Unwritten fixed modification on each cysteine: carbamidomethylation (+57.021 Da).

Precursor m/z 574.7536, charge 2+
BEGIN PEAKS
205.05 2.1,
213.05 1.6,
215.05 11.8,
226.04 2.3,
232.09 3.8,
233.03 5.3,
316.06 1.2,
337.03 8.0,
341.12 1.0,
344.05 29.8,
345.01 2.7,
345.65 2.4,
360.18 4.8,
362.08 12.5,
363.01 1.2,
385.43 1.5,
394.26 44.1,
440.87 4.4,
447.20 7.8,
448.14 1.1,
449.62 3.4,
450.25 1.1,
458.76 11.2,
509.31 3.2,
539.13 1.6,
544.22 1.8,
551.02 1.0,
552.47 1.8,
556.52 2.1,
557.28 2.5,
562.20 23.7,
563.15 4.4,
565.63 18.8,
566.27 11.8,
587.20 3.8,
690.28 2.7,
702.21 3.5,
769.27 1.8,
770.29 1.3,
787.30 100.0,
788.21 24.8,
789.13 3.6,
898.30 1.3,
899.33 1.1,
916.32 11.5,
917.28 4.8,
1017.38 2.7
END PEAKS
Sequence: MTEPQN[Deamidated]SQGR - 0.98
Formula: C44H73N15O19S | Calculated mass: 1147.4928 Da | Mass error: -0.1 ppm | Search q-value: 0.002 | Measured neutral mass: 1147.493 Da
Assignments: {"a2": 205.05, "b2-H2O or y2-NH3": 215.05, "y2": 232.09, "b2": 233.03, "b3-H2O": 344.05, "y6++": 345.65, "y3": 360.18, "b3": 362.08, "b3 M+1": 363.01, "y7++": 394.26, "y4": 447.20, "y4 M+1": 448.14, "y8-H2O++": 449.62, "y8++": 458.76, "y9++": 509.31, "y5-H2O": 544.22, "y5": 562.20, "y5 M+1": 563.15, "p-H2O++": 565.63, "b5": 587.20, "y6": 690.28, "b6": 702.21, "y7-H2O": 769.27, "y7": 787.30, "y7 M+1": 788.21, "y8-H2O": 898.30, "y8": 916.32, "b8": 917.28, "y9": 1017.38}

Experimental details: Conditions of this sample: run type: standard; material: synthetic tryptic peptide pool. Precursors were fragmented using CID; instrument: Orbitrap Fusion ETD. The fragment scans are low resolution (about ±0.5 m/z). Origin: chemical peptide synthesis.